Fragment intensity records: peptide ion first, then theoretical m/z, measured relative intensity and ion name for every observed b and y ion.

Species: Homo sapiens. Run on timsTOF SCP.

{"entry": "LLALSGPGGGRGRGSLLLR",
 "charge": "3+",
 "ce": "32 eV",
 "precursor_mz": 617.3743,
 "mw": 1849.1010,
 "mz": [227.175, 288.203, 298.213, 401.287, 411.297, 436.277, 490.288, 498.329, 514.328, 542.839, 571.349, 596.849, 599.860, 601.403, 625.360, 648.386, 658.425, 668.876, 676.897, 720.413, 766.446, 776.955, 812.474, 838.502, 869.016, 871.547],
 "relInt": [74, 49, 46, 54, 45, 56, 25, 31, 51, 76, 31, 61, 49, 30, 29, 41, 15, 100, 41, 69, 44, 36, 40, 60, 43, 38],
 "ion": ["b2", "y2", "b3", "y3", "b4", "y8^2", "b11^2", "b5", "y9^2", "y10^2", "y11^2", "b13^2", "y12^2", "y5", "b14^2", "y13^2", "y6", "b15^2", "y14^2", "y15^2", "b9", "y16^2", "y17^2", "b18^2", "y18^2", "y8"]}

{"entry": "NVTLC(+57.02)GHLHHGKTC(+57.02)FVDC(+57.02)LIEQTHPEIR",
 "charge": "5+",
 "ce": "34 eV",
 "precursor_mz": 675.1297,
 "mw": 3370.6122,
 "mz": [214.119, 288.203, 315.166, 440.735, 505.257, 514.298, 561.799, 588.281, 613.796, 618.341, 645.302, 651.357, 752.405, 755.870, 880.464, 895.445, 1009.506, 1122.590, 1478.194],
 "relInt": [79, 37, 63, 68, 69, 98, 92, 100, 8, 65, 90, 79, 54, 73, 19, 58, 80, 22, 8],
 "ion": ["b2", "y2", "b3", "y7^2", "y8^2", "y4", "y9^2", "b5", "b11^2", "y10^2", "b6", "y5", "y6", "y12^2", "y7", "b8", "y8", "y9", "b25^2"]}

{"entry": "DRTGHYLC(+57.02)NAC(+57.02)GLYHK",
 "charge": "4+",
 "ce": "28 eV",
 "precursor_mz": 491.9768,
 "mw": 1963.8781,
 "mz": [284.135, 284.172, 309.174, 365.667, 389.189, 422.209, 430.204, 447.235, 502.224, 559.246, 560.319, 567.263, 594.764, 617.341, 618.287, 703.290, 730.327, 759.832, 777.371, 843.411, 847.382, 848.408, 962.451],
 "relInt": [55, 43, 43, 37, 46, 55, 17, 24, 43, 81, 37, 100, 62, 57, 6, 29, 37, 41, 37, 23, 19, 32, 12],
 "ion": ["b5^2", "y2", "y5^2", "b6^2", "y6^2", "b7^2", "b4", "y3", "b8^2", "b9^2", "y4", "b5", "b10^2", "y5", "y10^2", "b12^2", "b6", "b13^2", "y6", "b7", "y14^2", "y7", "y8"]}

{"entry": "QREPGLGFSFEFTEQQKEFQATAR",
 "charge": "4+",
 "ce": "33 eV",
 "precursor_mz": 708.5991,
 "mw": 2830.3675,
 "mz": [285.167, 347.188, 414.210, 418.241, 443.233, 486.749, 568.284, 624.804, 681.368, 693.368, 718.860, 738.389, 792.394, 822.410, 856.916, 885.458, 950.505, 972.490],
 "relInt": [65, 86, 51, 48, 72, 72, 74, 82, 11, 38, 46, 47, 60, 23, 63, 46, 36, 100],
 "ion": ["b2", "y6^2", "b3", "y4", "b8^2", "b9^2", "b5", "b11^2", "b6", "y6", "y12^2", "b7", "y13^2", "y7", "y14^2", "b8", "y8", "b9"]}

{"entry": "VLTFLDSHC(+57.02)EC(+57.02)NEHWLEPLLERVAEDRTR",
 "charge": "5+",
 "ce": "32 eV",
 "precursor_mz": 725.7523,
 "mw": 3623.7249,
 "mz": [213.160, 274.151, 314.207, 432.268, 461.276, 501.776, 574.360, 601.779, 689.387, 727.907, 848.971, 942.010],
 "relInt": [92, 100, 64, 38, 53, 48, 47, 29, 40, 65, 46, 47],
 "ion": ["b2", "y4^2", "b3", "y3", "b4", "y8^2", "b5", "b10^2", "b6", "y12^2", "y14^2", "y15^2"]}